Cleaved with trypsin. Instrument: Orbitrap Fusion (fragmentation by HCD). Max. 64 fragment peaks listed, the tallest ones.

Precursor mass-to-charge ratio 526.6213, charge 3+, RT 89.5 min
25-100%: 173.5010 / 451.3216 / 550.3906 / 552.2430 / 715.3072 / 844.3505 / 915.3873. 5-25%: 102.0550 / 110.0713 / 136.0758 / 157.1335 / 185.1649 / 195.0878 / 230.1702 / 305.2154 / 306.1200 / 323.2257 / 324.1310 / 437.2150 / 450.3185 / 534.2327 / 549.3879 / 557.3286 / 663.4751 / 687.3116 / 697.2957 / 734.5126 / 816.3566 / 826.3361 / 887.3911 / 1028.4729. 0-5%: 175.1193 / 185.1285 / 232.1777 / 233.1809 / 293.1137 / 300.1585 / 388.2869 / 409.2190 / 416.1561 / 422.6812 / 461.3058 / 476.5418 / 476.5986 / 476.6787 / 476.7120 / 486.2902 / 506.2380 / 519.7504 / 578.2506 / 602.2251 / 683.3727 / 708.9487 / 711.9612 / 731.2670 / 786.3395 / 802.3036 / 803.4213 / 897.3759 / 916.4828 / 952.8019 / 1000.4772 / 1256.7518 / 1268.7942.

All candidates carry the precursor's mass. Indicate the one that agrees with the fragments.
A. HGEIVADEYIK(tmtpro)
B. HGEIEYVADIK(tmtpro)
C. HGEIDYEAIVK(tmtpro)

Answer: C (HGEIDYEAIVK(tmtpro)). b and y ions matched in the spectrum: 4 for A, 4 for B and 13 for C.

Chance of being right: 0.99
Peaks accounted for: y1 451.3216; y2 550.3906; b8 915.3873; b7 844.3505; b5 552.2430; b6 715.3072; Imm-Y 136.0758; Imm-H 110.0713; a8 887.3911; Imm-E 102.0550; y3 663.4751; b3 324.1310; b4 437.2150; b5-H2O 534.2327; b2 195.0878; a6 687.3116; internal AI-CO 157.1335; a7 816.3566; whole tag 305.2154; y4 734.5126; b6-H2O 697.2957; b9 1028.4729; b7-H2O 826.3361; b3-H2O 306.1200; internal YE 293.1137; a9 1000.4772; b8-H2O 897.3759; internal AI 185.1285; b7++ 422.6812; a4 409.2190; internal GEI 300.1585